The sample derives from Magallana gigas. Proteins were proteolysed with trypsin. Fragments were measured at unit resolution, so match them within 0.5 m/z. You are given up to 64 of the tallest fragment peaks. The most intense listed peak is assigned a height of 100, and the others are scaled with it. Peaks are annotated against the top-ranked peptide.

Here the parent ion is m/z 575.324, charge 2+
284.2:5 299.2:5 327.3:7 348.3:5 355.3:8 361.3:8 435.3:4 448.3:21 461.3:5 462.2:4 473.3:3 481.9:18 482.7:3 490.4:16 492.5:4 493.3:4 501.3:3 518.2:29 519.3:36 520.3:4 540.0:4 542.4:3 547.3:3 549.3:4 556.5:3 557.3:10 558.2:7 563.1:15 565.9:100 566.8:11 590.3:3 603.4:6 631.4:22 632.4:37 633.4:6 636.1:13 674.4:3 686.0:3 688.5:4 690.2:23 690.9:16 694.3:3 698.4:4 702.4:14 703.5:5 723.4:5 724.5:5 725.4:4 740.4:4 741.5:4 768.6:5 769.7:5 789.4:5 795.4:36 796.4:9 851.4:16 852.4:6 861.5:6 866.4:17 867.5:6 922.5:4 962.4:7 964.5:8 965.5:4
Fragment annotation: {"361.3": "y2+", "448.3": "y3+", "519.3": "y4+", "632.4": "y5+", "795.4": "y6+", "866.4": "y7+", "284.2": "b3+", "355.3": "b4+", "518.2": "b5+", "631.4": "b6+", "702.4": "b7+", "789.4": "b8+", "327.3": "a4+", "674.4": "a7+", "490.4": "y8++ or a5+", "565.9": "parent-H2O++", "520.3": "y4+ isotope", "633.4": "y5+ isotope", "703.5": "b7+ isotope", "796.4": "y6+ isotope", "867.5": "y7+ isotope"}
Interpretation: LGLAYIASWR (confidence 0.99)
PTMs: none; Intensity explained: 59%; Neutral mass: 1148.633 Da; Order not fixed by the main ion series: L1-L3, W9-R10